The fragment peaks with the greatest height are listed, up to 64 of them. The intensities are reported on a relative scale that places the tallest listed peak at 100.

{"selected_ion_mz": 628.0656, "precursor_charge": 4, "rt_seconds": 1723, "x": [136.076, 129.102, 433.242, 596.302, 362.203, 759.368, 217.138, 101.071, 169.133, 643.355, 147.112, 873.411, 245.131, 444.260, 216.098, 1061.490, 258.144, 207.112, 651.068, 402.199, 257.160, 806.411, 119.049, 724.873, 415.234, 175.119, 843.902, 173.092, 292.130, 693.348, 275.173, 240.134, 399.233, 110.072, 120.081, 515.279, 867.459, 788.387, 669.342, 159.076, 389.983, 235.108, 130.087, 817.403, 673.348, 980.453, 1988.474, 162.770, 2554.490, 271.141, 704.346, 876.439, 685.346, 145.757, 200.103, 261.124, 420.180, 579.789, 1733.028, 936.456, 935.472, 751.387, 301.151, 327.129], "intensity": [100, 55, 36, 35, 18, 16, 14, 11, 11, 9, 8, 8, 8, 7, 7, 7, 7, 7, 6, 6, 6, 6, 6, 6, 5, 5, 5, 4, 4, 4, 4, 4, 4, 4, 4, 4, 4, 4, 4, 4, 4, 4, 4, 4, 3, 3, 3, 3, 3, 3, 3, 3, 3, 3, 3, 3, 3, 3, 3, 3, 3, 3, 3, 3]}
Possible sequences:
1. IMKAQAYQTGKDISTNYYASQK, 99%
Mods: none
Elemental formula: C110H173N29O36S
Calculated monoisotopic mass: 2508.2319 Da
Error: +0.6 ppm
Explained intensity: 78%
Protein: Endoplasmin (HSP90B1, P14625)
Location: 661-682
Neutral mass: 2508.233 Da
Peak identities:
- Imm-Q, 101.071
- y1-H2O, 129.102
- y1-NH3, 130.087
- Imm-Y, 136.076
- y1, 147.112
- internal TG, 159.076
- y3-NH3^2, 173.092
- internal AQ, 200.103
- internal AY-CO, 207.112
- internal TN, 216.098
- a2, 217.138
- internal AY, 235.108
- b2, 245.131
- y2-H2O, 257.160
- y2-NH3, 258.144
- internal AQA, 271.141
- y2, 275.173
- internal YQ, 292.130
- internal GKD, 301.151
- y3, 362.203
- internal KAQA, 399.233
- internal TGKD, 402.199
- y4-H2O, 415.234
- y4, 433.242
- b4, 444.260
- y5, 596.302
- b6, 643.355
- b13^2, 724.873
- y6, 759.368
- y14^2, 788.387
- b7, 806.411
- y15-NH3^2, 843.902
- y7, 873.411
- y9, 1061.490

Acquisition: In terms of species, the sample is from Homo sapiens. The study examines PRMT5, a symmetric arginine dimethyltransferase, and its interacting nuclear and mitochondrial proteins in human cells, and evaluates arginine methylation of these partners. The peptides result from digestion with trypsin. Peptides were fragmented with HCD and the spectra were recorded on Orbitrap Exploris 240.